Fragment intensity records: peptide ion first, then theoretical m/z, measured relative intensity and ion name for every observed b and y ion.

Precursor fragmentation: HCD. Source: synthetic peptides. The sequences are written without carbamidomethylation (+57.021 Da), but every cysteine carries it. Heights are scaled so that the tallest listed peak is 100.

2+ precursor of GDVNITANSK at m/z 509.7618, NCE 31
147.113 3 y1
173.056 8 b2
234.145 11 y2
272.124 12 b3
348.188 17 y3
386.167 11 b4
419.225 26 y4
423.738 1 y8²⁺
499.251 6 b5
520.273 100 y5
600.299 1 b6
633.357 48 y6
747.400 68 y7
846.468 6 y8

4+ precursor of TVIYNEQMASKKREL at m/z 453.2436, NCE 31
132.102 11 y1
201.123 100 b2
314.207 31 b3
337.221 13 y5²⁺
364.206 2 y9³⁺
380.737 19 y6²⁺
416.256 34 y7²⁺
417.246 9 y3
477.271 5 b4
481.776 79 y8²⁺
499.589 4 y12³⁺
537.284 44 y13³⁺
545.341 13 y4
545.805 23 y9²⁺
610.327 23 y10²⁺
667.348 57 y11²⁺
673.436 12 y5
720.356 3 b6
748.880 53 y12²⁺
760.468 13 y6
775.411 4 b13²⁺
805.422 3 y13²⁺
831.505 13 y7
962.545 7 y8

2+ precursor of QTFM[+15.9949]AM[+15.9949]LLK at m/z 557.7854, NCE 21
147.113 100 y1
230.114 38 b2
260.197 36 y2
369.698 13 y6²⁺
373.281 32 y3
377.182 4 b3
443.232 79 y7²⁺
493.756 6 y8²⁺
520.316 37 y4
591.353 87 y5
738.389 43 y6
855.374 5 b7
885.457 75 y7
968.458 14 b8
986.505 6 y8

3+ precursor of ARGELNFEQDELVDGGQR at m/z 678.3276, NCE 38
175.119 17 y1
228.146 4 b2
264.150 1 b5²⁺
285.167 1 b3
303.178 3 y2
321.172 3 b6²⁺
360.199 5 y3
372.704 2 y7²⁺
394.706 4 b7²⁺
414.210 19 b4
417.220 100 y4
459.227 2 b8²⁺
527.294 17 b5
532.247 67 y5
580.770 2 b10²⁺
631.316 64 y6
641.337 67 b6
744.400 35 y7
788.405 28 b7
873.442 19 y8
917.448 34 b8
988.469 20 y9
1045.506 6 b9
1116.528 8 y10
1160.533 19 b10
1245.571 3 y11
1289.576 15 b11
1402.660 2 b12